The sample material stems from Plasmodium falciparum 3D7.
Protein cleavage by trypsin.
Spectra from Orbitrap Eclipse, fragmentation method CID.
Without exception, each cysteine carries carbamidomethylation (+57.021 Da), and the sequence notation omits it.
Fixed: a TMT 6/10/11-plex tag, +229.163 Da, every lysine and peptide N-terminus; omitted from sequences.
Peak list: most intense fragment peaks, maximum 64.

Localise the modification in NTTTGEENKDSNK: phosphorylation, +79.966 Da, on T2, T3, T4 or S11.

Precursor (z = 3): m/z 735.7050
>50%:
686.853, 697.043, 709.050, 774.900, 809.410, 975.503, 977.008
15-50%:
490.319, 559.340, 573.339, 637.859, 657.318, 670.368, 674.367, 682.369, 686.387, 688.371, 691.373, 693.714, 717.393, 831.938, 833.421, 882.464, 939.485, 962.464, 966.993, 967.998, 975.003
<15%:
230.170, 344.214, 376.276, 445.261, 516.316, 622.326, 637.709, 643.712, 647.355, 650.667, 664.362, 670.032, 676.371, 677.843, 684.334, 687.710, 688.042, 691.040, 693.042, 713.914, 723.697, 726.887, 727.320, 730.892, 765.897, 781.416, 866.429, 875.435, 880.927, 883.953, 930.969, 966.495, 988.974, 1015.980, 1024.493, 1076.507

S11 carries the modification: NTTTGEENKDS[+79.9663]NK. With the modification on S11 there is a fit to y7(2+) at 686.853, b10(2+) at 774.900 and b6 at 833.421; with it on T4 there is not. Ion evidence (y7(2+) at 686.853, b10(2+) at 774.900 and b6 at 833.421) fits S11, not T3. The ion evidence from y7(2+) at 686.853, b10(2+) at 774.900 and b6 at 833.421 matches a modified S11 and not a modification on T2.

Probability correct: 0.99
Peak identities:
230.170  intact tag
344.214  b1
376.276  y1
445.261  b2
490.319  y2
516.316  y5-H3PO4(2+)
559.340  y3-H3PO4
573.339  y6-H3PO4(2+)
622.326  y6(2+)
637.859  y7-H3PO4(2+)
647.355  b4
657.318  y3
674.367  y4-H3PO4
677.843  y7-H2O(2+)
686.853  y7(2+)
717.393  b9(2+)
730.892  y9-H3PO4(2+)
765.897  b10-H2O(2+)
774.900  b10(2+)
781.416  y10-H3PO4(2+)
809.410  b11-H3PO4(2+)
831.938  y11-H3PO4(2+)
833.421  b6
866.429  b12-H3PO4(2+)
880.927  y11(2+)
882.464  y12-H3PO4(2+)
962.464  b7
1076.507  b8